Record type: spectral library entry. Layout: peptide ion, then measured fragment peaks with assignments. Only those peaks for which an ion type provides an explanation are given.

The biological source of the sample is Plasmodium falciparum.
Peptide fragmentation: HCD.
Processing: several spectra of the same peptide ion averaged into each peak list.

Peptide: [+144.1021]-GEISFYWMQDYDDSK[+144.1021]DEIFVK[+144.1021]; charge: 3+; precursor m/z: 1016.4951
(841.421, 17) = b(6)
(823.930, 6) = y(11)++
(813.424, 7) = a(6)
(779.479, 6) = y(5)
(684.884, 6) = y(9)++
(678.358, 18) = b(5)
(660.347, 22) = b(5)-H2O
(650.435, 5) = y(4)
(650.362, 7) = a(5)
(627.370, 16) = y(8)++
(604.306, 5) = SK[+144.1021]DE internal
(537.352, 17) = y(3)
(531.290, 19) = b(4)
(513.278, 25) = b(4)-H2O
(444.257, 29) = b(3)
(416.262, 10) = a(3)
(390.283, 19) = y(2)
(350.150, 7) = YW internal
(331.173, 49) = b(2)
(303.178, 15) = a(2)
(291.215, 100) = y(1)
(244.092, 6) = QD internal
(235.107, 5) = SF internal
(202.130, 7) = b(1)
(201.123, 6) = IS internal
(159.092, 21) = immonium W
(145.108, 22) = cleaved tag
(136.076, 39) = immonium Y
Confidence: 0.99